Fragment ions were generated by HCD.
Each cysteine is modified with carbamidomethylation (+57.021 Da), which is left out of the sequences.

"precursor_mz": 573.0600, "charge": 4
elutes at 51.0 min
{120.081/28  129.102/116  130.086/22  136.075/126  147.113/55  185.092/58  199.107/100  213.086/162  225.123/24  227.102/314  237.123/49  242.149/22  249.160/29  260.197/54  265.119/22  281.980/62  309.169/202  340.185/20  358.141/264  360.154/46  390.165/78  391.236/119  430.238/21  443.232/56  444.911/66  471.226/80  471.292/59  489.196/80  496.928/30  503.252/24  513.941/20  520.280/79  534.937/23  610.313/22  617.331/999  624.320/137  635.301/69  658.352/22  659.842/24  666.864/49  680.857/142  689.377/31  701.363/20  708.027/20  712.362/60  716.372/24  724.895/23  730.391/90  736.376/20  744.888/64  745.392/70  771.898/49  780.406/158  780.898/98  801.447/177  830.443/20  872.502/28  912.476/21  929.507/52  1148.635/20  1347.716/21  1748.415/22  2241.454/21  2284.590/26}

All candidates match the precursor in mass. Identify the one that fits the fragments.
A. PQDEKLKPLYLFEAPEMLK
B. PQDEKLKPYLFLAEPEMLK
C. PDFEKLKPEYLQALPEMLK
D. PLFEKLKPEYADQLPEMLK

Candidate C: PDFEKLKPEYLQALPEMLK.

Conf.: 0.99
Ion assignments: 120.081 (Imm-F) | 129.102 (y1-H2O) | 130.086 (y1-NH3) | 136.075 (Imm-Y) | 147.113 (y1) | 185.092 (a2) | 199.107 (internal PE-CO) | 213.086 (b2) | 227.102 (internal PE) | 242.149 (internal LQ) | 260.197 (y2) | 309.169 (y5^2+) | 340.185 (internal LPE) | 358.141 (internal PEM) | 360.154 (b3) | 390.165 (internal PEY) | 391.236 (y3) | 471.226 (internal LPEM) | 489.196 (b4) | 496.928 (b12^3+) | 503.252 (y4-NH3) | 520.280 (y4) | 617.331 (y5) | 624.320 (b10^2+) | 680.857 (b11^2+) | 712.362 (b6-H2O) | 716.372 (y12^2+) | 736.376 (b12-NH3^2+) | 744.888 (b12^2+) | 745.392 (b12^2+ iso1) | 771.898 (b13-NH3^2+) | 780.406 (b13^2+) | 801.447 (y7) | 912.476 (y8-NH3) | 929.507 (y8)